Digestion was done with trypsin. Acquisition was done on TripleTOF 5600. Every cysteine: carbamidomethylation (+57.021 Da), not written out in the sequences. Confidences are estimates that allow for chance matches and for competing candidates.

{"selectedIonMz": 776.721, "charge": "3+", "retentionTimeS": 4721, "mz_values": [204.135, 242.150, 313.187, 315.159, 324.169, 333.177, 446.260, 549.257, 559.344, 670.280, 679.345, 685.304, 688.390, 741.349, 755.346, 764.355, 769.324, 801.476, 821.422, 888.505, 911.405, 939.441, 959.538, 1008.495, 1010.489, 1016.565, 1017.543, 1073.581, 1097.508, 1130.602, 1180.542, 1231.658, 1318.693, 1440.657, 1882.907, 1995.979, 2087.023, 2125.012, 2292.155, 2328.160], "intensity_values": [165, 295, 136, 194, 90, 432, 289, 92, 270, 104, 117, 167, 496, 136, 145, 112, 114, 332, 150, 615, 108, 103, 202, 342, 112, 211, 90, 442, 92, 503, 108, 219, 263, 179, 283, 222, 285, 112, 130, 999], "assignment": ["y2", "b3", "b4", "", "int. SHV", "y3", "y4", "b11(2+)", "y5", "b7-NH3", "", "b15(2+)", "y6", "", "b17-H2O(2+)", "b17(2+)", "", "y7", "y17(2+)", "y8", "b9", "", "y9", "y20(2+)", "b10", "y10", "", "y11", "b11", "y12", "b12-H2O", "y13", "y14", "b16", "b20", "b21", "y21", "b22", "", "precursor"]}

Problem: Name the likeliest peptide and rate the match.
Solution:
- AGLADQMSHVSTGGGASLELLEGK (0.99)

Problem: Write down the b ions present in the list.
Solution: b3, b4, b9, b10, b11, b15, b16, b17, b20, b21 and b22.

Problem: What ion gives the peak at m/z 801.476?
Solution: The signal at m/z 801.476 is annotated y7: the last 7 residues (LELLEGK), charge 1+.